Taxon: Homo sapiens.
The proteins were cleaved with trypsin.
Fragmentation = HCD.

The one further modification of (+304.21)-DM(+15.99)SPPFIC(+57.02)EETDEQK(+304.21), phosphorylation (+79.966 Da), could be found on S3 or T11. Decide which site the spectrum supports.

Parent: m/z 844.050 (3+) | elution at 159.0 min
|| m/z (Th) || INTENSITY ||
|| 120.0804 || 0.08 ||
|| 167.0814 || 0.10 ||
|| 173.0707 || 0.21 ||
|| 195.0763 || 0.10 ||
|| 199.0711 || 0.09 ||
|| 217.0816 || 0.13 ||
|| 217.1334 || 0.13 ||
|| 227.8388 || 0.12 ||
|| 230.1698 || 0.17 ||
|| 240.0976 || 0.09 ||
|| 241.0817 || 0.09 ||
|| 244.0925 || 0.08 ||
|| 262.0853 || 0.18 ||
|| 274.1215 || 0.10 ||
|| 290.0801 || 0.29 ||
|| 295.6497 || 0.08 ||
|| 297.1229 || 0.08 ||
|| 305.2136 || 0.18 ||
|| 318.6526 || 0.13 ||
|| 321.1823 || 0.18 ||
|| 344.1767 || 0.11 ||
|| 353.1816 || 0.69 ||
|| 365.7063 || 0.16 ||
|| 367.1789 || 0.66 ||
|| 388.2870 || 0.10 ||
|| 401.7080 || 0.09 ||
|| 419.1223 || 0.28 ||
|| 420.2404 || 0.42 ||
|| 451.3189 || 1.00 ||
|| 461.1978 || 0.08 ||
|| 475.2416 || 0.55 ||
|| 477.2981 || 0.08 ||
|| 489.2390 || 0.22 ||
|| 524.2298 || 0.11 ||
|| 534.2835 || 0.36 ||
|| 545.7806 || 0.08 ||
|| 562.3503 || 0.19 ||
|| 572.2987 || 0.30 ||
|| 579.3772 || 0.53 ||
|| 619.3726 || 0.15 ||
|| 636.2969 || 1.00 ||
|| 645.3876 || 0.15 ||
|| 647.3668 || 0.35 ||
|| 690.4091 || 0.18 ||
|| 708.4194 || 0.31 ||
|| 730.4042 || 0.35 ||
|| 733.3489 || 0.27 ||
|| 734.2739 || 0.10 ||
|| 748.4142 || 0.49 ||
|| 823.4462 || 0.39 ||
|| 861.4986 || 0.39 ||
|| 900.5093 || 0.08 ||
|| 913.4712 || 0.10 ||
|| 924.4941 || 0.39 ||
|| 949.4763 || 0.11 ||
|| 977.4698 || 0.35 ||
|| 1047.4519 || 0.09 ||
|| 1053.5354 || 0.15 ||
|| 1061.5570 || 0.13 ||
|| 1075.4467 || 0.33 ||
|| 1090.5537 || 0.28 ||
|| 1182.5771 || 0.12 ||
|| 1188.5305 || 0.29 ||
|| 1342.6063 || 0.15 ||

It is on S3, making the peptide (+304.21)-DM(+15.99)S(+79.97)PPFIC(+57.02)EETDEQK(+304.21). y5 at 924.4941, b6 at 1075.4467 and b7 at 1188.5305 can be matched with the modification on S3, but not with it on T11.

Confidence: confident
Marked peaks: 120.08 is Imm-F, 199.07 is internal TD-H2O, 217.08 is internal TD, 262.09 is internal C(+57.02)E-CO, 274.12 is internal IC(+57.02), 290.08 is internal C(+57.02)E, 305.21 is cleaved tag, 419.12 is internal C(+57.02)EE, 420.24 is b1, 451.32 is y1, 562.35 is y2-NH3, 579.38 is y2, 636.30 is b3-H3PO4, 690.41 is y3-H2O, 708.42 is y3, 733.35 is b4-H3PO4, 734.27 is b3, 823.45 is y4, 924.49 is y5, 977.47 is b6-H3PO4, 1047.45 is a6, 1053.54 is y6, 1075.45 is b6, 1090.55 is b7-H3PO4, 1182.58 is y7, 1188.53 is b7, 1342.61 is y8